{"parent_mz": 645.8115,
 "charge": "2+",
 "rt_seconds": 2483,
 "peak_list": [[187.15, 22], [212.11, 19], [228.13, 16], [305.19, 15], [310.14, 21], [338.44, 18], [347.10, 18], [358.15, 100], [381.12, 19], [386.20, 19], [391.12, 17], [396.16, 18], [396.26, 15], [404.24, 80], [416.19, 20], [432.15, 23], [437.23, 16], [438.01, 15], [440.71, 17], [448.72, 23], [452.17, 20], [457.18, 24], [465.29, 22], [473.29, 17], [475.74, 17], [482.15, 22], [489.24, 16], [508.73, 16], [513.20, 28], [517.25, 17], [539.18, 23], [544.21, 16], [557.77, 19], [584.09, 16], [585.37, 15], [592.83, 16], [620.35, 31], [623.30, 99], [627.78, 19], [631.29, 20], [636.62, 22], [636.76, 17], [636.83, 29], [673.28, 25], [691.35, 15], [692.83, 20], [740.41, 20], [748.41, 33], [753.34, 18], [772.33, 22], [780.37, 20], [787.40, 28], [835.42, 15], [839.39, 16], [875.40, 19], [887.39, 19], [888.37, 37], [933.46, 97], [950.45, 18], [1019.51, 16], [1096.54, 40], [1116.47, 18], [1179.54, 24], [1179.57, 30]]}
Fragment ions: 305.19 is y3 +TGK; 404.24 is y4 +V; 933.46 is y8; 1096.54 is y9 +Y; 358.15 is b2 +[Carbamidomethyl]-HY; 673.28 is b4 +WE; 772.33 is b5 +V
Match: [Carbamidomethyl]-HYWEVDVTGK [55%]; H[Carbamidomethyl]YWEVDVTGK [35%]
Species: Homo sapiens
Observed mass: 1289.608 Da

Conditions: The sample was obtained from Homo sapiens. Experimental condition: strain: FreeStyle 293-F; material: cells; treatment: vehicle (DMSO); time: 10 min. Protein digestion was performed with trypsin.